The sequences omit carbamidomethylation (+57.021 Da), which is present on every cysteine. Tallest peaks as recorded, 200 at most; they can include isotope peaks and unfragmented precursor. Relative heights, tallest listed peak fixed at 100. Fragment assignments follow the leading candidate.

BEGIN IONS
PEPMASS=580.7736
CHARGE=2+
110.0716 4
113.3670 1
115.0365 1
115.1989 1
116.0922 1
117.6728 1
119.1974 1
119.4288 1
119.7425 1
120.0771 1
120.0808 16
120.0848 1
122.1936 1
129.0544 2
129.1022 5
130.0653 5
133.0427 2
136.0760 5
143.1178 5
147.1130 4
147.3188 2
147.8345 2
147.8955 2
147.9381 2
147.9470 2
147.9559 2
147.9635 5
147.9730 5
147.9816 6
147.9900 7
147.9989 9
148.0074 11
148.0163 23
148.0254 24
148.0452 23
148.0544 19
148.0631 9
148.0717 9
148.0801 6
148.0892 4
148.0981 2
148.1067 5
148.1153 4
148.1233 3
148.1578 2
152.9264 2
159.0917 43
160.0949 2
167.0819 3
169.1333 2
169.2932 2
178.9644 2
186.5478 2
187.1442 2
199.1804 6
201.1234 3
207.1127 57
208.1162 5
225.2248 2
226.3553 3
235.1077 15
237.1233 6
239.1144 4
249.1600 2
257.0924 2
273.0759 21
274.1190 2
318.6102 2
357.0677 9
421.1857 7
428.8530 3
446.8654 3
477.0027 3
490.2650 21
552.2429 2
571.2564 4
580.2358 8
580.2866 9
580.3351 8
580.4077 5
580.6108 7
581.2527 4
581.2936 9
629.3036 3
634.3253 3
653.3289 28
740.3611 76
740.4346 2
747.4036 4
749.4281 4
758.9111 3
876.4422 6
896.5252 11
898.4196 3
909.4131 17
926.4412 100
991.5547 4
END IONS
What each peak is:
- y4, 490.2650
- y5 +Y, 653.3289
- y6 +S, 740.3611
- y7 +W, 926.4412
- b2 +SF, 235.1077
- b3 +W, 421.1857
- y4-NH3++, 237.1233
- y7-NH3, 909.4131
- a2, 207.1127
- internal WS, 274.1190
- immonium F, 120.0808
- immonium Y, 136.0760
- immonium W, 159.0917
- immonium W isotope, 160.0949
- a2 isotope, 208.1162
Matches: {"SFWSYAFSR(+10.01)": "95%"}
Calculated monoisotopic mass: 1159.5326 Da
Error: +0.0 ppm
Explained intensity: 50%
Cleavages seen: 4 of 8
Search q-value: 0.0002
Precursor neutral mass: 1159.533 Da
Residues the ladder does not order: S1-F2, A6-R9

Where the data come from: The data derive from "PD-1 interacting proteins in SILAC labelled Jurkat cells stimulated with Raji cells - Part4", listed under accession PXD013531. The specimen is from Homo sapiens. The study identifies proteins that interact with PD-1 in Jurkat T cells expressing Twin-Strep-tagged PD-1 after contact with SILAC heavy-labelled Raji B cells, expressing or lacking PD-L1, that present the superantigen SEE. Cells were analysed before stimulation and after 2 min of stimulation, in three independent replicates. Conditions of this sample: strain: Jurkat T cells with heavy-labelled Raji B cells; material: PD-1-OST affinity-purified complexes from cell lysate; extract: Strep-Tactin affinity purification. Cleavage enzyme: trypsin. Instrument | Orbitrap Fusion Lumos. Peaks come from MaxQuant's processed lists, in which most multiply charged fragments are given as 1+.